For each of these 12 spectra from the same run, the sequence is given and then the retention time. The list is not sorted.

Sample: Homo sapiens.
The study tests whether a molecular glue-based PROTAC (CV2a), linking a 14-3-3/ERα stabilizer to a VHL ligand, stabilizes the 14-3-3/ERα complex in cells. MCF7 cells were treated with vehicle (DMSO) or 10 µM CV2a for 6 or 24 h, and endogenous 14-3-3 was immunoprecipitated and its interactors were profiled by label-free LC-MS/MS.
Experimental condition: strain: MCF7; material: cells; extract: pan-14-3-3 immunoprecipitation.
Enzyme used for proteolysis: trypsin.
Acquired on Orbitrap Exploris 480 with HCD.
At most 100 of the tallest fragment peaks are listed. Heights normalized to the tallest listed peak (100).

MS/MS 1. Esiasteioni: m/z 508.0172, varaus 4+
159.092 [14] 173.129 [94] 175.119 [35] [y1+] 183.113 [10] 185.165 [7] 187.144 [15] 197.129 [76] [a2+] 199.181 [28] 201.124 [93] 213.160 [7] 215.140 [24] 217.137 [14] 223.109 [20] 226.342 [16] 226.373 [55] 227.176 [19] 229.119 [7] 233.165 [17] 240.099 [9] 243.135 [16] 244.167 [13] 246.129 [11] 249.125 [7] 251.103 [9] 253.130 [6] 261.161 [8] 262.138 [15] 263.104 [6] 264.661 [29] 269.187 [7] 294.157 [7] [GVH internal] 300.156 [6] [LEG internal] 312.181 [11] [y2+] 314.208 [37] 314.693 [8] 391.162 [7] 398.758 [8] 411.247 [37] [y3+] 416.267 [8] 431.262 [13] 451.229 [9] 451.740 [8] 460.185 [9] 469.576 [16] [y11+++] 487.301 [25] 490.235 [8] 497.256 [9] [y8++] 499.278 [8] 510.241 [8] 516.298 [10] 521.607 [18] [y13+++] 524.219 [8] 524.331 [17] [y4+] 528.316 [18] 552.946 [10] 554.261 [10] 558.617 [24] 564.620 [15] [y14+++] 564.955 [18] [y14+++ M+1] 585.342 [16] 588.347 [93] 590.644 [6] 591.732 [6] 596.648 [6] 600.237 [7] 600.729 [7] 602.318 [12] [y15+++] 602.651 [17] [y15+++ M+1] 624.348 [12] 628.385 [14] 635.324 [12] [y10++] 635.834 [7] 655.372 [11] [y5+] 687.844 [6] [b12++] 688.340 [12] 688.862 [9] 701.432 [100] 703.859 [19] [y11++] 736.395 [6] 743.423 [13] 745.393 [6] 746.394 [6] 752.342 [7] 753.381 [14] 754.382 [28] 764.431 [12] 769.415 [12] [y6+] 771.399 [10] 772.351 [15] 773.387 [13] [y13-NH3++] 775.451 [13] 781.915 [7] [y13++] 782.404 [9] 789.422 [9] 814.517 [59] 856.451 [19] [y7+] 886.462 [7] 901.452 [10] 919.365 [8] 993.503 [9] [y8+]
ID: (-17.03)-QILEGVHYLHSNMIVHR
Chance of being right: 99%
RT: 52.8 min

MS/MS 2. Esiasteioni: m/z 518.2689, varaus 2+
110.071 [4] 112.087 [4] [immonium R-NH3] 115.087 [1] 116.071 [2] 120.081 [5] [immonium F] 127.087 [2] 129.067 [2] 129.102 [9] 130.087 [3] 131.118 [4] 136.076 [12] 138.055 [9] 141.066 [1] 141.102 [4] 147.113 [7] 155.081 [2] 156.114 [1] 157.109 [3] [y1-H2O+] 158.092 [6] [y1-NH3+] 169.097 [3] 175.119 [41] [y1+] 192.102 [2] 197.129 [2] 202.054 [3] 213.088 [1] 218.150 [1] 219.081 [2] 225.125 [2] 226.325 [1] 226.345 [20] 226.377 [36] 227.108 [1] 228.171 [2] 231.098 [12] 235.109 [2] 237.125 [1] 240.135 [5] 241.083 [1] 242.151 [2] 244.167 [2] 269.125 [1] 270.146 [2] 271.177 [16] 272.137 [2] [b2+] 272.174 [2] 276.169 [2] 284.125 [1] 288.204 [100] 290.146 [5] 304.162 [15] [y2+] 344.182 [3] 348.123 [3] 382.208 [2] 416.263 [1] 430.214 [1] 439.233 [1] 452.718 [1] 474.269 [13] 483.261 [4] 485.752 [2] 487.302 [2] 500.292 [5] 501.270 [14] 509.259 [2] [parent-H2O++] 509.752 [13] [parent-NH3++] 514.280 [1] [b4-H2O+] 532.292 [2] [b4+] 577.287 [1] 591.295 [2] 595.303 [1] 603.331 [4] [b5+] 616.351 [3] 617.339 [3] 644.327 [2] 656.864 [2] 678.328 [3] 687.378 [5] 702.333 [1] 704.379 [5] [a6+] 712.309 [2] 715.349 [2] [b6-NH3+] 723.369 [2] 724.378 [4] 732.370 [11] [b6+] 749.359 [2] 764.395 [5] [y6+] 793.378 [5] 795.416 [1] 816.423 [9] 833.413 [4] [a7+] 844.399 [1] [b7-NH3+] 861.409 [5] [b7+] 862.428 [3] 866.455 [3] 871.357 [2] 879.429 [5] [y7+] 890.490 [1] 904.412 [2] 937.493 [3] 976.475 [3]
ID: RDFLAEER
Chance of being right: 90%
RT: 20.7 min

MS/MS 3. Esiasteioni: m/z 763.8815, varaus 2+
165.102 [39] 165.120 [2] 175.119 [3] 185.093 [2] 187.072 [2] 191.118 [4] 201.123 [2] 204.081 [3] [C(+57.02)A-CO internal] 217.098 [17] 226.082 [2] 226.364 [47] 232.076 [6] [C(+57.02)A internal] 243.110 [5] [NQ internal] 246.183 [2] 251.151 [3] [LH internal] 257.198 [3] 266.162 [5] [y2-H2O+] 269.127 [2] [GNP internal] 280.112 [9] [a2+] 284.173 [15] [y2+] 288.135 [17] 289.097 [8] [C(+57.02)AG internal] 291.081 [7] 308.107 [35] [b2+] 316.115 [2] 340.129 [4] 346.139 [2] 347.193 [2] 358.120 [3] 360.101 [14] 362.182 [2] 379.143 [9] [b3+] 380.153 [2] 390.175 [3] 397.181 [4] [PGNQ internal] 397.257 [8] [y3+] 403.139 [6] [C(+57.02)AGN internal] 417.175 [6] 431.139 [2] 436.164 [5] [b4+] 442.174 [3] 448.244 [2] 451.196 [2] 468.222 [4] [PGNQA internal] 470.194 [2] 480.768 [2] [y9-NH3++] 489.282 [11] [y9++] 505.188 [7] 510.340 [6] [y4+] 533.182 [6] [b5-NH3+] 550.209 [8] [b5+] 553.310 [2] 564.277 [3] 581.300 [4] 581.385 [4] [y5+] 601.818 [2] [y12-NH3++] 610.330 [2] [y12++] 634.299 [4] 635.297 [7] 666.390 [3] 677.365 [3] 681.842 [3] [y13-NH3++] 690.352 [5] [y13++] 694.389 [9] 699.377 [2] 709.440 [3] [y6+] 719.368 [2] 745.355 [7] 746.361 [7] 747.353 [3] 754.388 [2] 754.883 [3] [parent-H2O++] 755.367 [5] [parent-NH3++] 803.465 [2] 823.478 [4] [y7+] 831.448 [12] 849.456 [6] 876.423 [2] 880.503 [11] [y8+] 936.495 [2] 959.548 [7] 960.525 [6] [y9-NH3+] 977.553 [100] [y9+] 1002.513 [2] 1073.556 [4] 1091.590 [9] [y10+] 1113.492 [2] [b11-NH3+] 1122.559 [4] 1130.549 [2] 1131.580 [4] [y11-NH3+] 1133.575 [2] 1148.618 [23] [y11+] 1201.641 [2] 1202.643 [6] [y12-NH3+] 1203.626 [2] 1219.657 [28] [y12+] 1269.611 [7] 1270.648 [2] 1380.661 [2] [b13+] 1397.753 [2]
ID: FC(+57.02)AGNPGNQALLHK
Chance of being right: 99%
RT: 26.4 min

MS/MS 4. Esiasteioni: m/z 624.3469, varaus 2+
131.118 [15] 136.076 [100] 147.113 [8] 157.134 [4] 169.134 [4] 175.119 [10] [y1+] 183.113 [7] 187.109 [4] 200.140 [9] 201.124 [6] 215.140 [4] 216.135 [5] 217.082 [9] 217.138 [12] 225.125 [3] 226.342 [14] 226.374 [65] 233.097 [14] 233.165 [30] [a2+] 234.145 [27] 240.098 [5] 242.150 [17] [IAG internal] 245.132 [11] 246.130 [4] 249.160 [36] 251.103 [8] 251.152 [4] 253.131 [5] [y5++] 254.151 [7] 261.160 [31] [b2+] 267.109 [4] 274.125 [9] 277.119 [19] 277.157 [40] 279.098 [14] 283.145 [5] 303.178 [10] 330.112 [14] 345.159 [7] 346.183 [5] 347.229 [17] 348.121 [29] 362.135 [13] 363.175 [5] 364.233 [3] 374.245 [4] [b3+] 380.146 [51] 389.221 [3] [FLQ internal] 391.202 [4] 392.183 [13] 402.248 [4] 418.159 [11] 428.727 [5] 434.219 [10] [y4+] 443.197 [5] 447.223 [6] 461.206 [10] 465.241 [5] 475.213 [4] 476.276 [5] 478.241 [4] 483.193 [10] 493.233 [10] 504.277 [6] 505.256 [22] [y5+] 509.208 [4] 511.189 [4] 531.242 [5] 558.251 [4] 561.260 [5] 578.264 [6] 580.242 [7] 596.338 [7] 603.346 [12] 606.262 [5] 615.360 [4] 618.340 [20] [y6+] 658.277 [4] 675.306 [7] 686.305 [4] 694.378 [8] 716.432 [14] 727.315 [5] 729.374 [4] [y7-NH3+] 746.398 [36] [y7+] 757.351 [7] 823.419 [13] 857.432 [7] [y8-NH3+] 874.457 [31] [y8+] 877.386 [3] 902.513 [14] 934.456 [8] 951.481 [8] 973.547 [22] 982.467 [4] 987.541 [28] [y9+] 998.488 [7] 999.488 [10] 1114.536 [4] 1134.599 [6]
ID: LFLQQIAGAMR
Chance of being right: 90%
RT: 66.0 min

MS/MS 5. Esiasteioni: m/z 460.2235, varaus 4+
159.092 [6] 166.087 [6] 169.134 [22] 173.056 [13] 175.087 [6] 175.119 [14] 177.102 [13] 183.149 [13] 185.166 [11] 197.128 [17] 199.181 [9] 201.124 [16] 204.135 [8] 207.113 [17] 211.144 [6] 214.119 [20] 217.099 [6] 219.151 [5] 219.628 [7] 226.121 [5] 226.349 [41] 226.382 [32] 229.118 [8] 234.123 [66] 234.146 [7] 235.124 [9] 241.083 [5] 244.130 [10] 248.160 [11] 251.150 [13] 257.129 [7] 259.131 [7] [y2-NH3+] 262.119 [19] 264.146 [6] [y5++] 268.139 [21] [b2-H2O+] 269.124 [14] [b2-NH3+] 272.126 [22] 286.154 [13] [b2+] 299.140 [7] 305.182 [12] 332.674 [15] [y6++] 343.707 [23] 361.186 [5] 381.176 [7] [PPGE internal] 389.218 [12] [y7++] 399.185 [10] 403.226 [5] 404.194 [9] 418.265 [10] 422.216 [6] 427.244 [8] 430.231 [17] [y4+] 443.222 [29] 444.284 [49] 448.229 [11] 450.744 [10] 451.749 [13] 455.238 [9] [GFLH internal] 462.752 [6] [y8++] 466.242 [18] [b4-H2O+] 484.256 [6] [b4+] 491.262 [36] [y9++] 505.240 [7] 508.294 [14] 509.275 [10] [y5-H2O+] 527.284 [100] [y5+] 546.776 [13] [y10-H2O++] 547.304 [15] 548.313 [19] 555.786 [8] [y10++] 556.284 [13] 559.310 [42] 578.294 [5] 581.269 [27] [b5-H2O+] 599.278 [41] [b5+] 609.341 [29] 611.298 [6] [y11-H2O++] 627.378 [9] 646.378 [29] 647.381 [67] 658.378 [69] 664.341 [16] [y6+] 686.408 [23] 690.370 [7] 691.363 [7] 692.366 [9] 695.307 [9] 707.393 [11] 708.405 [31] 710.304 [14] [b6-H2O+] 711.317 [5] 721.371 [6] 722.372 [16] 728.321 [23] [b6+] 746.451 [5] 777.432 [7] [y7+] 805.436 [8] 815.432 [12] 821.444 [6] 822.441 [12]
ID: ERPTDEEGFLHPPGEK
Chance of being right: 99%
Probable co-eluting peptide: DGVVEITGK/2 at m/z 459.25, with b2+ 173.056, y2+ 204.135, b3+ 272.126, y3+ 305.182, y4+ 418.265, y6+ 646.378
RT: 30.7 min

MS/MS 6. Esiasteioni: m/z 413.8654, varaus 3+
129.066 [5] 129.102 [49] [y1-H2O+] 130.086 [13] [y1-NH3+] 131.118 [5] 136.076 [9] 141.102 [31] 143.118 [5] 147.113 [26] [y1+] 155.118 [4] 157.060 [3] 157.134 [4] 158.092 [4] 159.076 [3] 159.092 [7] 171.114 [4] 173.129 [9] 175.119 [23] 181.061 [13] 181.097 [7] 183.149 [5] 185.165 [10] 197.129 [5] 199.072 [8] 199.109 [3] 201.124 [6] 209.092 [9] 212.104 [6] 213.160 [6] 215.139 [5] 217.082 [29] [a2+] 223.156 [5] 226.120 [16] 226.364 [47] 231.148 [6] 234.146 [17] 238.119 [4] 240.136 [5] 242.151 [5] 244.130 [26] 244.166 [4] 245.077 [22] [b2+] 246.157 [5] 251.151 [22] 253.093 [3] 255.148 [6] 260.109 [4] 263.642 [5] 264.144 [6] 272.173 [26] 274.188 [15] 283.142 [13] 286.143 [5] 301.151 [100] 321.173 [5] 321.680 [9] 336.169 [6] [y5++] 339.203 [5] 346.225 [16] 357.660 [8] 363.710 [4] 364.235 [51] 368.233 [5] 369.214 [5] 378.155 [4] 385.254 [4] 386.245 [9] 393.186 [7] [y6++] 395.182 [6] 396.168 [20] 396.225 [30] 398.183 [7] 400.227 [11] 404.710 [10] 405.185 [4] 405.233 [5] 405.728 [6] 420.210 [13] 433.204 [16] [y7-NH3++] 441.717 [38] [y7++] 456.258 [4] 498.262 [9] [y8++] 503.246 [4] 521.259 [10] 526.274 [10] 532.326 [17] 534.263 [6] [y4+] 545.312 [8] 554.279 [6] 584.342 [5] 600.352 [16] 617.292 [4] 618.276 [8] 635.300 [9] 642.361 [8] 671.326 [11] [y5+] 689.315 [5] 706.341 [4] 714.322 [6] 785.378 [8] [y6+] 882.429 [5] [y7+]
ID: DELPNHNC(+57.02)IK
Chance of being right: 99%
Probable co-eluting peptide: HLIPAANTGESK/3 at m/z 413.22, with y2+ 234.146, b2+ 251.151, b3+ 364.235, y4+ 420.210, y5+ 521.259, b5+ 532.326, y6+ 635.300, y7+ 706.341
RT: 16.4 min

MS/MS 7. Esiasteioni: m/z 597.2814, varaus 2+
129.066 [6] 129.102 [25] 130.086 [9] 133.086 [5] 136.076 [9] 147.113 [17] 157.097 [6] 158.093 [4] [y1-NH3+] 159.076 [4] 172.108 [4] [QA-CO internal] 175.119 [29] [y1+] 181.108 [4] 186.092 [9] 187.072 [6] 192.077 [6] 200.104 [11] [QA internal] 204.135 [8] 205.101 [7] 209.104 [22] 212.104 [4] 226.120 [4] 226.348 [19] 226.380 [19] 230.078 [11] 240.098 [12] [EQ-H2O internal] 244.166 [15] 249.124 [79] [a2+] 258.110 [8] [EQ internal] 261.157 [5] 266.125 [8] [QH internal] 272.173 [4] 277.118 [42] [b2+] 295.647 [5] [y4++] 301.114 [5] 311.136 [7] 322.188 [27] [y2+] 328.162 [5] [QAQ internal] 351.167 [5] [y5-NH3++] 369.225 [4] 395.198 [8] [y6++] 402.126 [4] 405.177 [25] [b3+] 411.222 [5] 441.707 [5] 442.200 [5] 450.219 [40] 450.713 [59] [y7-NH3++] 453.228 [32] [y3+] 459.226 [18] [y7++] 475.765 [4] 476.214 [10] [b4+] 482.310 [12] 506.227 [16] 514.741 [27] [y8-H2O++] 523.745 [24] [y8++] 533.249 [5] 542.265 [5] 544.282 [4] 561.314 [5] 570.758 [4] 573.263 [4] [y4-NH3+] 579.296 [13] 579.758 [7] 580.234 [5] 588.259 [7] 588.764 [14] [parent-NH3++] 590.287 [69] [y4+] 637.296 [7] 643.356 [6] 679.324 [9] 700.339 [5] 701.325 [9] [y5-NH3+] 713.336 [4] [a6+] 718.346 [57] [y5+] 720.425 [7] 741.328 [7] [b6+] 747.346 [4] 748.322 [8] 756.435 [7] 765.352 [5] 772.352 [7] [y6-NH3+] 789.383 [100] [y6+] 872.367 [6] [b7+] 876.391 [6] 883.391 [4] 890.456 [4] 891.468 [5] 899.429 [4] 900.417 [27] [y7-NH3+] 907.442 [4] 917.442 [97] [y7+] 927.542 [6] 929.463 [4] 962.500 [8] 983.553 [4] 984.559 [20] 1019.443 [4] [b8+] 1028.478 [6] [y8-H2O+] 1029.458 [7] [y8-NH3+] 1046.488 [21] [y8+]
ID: FEQAQHMFR
Chance of being right: 99%
Probable co-eluting peptide: DGNDLHMTYK/2 at m/z 597.27, with y1+ 147.113, b4+ 402.126, y3+ 411.222, y4+ 542.265, y5+ 679.324
RT: 23.0 min

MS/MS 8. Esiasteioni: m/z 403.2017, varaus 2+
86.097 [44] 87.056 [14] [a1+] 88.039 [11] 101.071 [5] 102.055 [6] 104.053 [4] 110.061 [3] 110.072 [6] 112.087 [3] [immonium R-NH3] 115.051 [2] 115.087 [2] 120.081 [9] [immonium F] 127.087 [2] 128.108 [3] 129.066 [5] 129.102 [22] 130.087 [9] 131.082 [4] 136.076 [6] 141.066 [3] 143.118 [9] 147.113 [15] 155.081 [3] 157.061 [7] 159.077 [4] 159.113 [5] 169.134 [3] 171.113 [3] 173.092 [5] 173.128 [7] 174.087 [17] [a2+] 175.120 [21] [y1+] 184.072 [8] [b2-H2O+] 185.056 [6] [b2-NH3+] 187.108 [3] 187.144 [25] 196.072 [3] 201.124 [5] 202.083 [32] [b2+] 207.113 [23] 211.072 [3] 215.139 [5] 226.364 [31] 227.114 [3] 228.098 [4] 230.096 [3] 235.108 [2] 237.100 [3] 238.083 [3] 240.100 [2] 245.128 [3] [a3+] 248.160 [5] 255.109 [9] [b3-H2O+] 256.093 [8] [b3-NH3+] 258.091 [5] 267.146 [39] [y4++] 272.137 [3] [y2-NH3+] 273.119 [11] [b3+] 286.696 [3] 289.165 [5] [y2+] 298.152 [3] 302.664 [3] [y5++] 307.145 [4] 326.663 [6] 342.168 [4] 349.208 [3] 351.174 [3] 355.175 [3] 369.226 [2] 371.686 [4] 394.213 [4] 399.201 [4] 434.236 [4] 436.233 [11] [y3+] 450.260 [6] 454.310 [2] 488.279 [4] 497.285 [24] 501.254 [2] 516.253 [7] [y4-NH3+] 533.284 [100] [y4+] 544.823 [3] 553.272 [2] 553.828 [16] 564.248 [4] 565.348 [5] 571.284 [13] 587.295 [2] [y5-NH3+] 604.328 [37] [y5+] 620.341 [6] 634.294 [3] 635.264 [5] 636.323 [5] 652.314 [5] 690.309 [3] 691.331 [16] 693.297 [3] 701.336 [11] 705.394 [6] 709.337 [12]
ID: NSAPFNR
Chance of being right: 99%
RT: 14.4 min

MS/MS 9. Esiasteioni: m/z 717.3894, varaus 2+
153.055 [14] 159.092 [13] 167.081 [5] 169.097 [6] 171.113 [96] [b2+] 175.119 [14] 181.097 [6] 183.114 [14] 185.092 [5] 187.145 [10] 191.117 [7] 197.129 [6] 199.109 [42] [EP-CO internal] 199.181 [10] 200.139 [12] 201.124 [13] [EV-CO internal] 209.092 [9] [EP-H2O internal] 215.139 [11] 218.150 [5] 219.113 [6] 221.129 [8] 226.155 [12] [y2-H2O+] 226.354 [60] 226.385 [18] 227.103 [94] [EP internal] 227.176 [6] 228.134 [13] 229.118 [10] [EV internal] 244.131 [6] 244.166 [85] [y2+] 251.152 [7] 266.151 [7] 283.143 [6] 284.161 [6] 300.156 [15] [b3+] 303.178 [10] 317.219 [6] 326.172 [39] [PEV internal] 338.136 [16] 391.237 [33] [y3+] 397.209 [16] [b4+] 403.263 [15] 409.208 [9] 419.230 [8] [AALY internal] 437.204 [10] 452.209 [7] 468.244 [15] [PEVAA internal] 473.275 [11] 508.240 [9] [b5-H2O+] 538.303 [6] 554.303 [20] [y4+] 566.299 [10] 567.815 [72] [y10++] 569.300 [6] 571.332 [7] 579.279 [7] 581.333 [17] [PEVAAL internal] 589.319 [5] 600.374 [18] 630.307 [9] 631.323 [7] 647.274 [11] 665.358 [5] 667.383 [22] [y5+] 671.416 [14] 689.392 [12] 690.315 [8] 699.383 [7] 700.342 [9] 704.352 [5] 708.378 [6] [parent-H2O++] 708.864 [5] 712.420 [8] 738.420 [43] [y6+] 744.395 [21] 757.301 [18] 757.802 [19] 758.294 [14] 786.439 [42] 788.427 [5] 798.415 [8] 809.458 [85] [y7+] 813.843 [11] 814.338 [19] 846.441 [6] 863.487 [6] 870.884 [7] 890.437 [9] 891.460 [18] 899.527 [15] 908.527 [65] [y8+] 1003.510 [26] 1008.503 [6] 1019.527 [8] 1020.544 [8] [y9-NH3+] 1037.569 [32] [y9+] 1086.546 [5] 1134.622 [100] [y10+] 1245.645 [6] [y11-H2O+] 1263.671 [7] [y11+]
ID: GLEPEVAALYFPK
Chance of being right: 99%
RT: 69.5 min

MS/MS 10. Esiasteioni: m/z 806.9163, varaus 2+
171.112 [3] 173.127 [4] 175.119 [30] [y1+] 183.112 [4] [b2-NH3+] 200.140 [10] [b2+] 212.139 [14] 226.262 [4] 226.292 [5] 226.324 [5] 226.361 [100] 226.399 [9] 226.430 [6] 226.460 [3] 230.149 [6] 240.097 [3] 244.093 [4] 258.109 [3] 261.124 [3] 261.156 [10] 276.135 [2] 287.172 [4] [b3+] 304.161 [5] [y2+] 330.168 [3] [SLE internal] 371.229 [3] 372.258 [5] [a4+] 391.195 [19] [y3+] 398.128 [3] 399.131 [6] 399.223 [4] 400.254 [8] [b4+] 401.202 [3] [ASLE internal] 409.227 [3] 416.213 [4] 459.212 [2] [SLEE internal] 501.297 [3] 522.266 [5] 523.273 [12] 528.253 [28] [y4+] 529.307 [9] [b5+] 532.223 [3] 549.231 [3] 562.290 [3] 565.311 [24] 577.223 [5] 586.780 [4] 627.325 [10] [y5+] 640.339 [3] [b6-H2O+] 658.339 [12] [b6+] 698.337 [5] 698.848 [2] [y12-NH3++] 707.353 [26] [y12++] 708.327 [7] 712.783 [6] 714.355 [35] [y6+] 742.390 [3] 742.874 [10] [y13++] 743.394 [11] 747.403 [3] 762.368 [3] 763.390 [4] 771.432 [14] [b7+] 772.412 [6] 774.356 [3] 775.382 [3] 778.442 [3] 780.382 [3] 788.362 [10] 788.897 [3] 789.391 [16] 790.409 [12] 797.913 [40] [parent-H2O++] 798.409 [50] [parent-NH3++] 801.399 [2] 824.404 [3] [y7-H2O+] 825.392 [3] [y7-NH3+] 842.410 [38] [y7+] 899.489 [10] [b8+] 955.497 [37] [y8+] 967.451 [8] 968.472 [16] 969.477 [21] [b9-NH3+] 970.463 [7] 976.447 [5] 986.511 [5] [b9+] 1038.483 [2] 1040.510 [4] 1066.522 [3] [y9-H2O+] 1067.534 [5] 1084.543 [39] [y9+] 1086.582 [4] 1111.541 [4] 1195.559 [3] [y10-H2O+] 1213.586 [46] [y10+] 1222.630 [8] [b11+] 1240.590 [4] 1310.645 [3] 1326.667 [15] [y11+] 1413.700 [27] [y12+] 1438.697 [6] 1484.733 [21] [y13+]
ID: KASLEELQSVHSER
Chance of being right: 99%
RT: 19.3 min

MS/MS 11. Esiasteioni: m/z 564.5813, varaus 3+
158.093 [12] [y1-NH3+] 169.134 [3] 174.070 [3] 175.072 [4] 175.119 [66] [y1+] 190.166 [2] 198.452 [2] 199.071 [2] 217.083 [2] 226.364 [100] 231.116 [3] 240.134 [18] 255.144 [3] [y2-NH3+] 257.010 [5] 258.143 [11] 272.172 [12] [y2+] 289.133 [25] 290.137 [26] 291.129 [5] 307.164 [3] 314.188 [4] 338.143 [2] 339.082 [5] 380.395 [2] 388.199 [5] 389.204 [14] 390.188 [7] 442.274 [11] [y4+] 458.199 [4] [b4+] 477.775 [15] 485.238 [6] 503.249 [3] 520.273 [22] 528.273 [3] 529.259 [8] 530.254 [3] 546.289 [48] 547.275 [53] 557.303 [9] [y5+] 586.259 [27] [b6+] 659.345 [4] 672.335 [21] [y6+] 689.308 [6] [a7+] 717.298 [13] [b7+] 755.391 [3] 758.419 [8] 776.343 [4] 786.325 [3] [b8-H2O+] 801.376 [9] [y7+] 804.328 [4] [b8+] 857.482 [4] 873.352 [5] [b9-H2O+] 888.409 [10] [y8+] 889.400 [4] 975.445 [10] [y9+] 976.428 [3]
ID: RGEDAGMSSEDDGLPR
Chance of being right: 99%
RT: 23.7 min

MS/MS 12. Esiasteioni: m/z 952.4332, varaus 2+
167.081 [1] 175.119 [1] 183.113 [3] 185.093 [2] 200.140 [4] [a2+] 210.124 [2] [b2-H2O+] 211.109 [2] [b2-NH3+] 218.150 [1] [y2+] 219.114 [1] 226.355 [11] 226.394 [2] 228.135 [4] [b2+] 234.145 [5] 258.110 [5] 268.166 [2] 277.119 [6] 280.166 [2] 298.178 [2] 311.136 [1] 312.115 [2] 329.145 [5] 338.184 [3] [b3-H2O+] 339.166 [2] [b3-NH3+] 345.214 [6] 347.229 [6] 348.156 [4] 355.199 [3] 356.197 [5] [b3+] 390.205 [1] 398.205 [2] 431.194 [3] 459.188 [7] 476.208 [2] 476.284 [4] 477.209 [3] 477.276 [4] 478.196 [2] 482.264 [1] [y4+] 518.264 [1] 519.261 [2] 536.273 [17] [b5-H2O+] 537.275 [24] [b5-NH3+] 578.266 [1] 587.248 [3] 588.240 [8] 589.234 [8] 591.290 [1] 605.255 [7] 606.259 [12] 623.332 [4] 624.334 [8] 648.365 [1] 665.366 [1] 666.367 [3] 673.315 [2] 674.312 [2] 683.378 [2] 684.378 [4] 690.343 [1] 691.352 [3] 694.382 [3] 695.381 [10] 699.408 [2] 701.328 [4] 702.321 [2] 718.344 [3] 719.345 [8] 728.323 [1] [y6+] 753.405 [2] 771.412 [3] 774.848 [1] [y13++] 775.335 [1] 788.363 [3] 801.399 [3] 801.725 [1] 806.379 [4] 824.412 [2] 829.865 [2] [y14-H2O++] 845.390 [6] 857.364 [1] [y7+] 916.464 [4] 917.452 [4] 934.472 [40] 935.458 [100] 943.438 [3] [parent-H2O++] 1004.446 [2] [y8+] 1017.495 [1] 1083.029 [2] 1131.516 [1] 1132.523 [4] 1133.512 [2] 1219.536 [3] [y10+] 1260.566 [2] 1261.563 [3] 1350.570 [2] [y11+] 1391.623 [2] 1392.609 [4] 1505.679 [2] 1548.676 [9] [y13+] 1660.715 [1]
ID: QVQPTMSQFEMDTYAK
Chance of being right: 99%
Probable co-eluting peptide: VDPSLMEDSDDGPSLPTK/2 at m/z 951.94, with y3+ 345.214, y7+ 699.408, y11+ 1131.516, y12+ 1260.566
RT: 52.9 min